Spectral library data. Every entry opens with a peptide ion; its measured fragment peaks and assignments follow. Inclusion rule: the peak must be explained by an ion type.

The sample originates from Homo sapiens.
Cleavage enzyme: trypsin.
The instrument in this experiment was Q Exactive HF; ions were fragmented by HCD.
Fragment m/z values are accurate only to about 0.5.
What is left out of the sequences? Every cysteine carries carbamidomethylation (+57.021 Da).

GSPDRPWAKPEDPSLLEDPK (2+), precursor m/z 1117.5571
129.18	160	y1-H2O
147.23	164	y1
226.21	190	y2-H2O
244.16	907	y2
342.16	194	y3-NH3
359.16	68	y3
488.27	105	y4
513.13	225	b5
601.46	65	y5
668.92	67	b12²⁺
839.53	96	a8
867.43	145	b8
880.36	63	y8-H2O
898.53	183	y8
995.58	379	b9
996.45	197	b9 iso1
1221.66	137	b11
1239.45	101	y11
1318.67	75	b12-H2O
1336.61	999	b12
1337.59	182	b12 iso1
Confidence: near certain, 99%

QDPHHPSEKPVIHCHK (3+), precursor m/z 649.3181
129.14	820	y1-H2O
147.07	326	y1
244.09	823	b2
284.25	444	y2
444.14	495	y3
460.33	305	b4-H2O
581.20	390	y4
597.26	258	b5-H2O
598.30	294	b5-NH3
627.07	319	b11²⁺
666.64	512	y11²⁺
735.33	303	y12²⁺
890.54	999	y7
891.49	387	y7 iso1
1331.69	423	y11
1332.77	298	y11 iso1
Confidence: near certain, 99%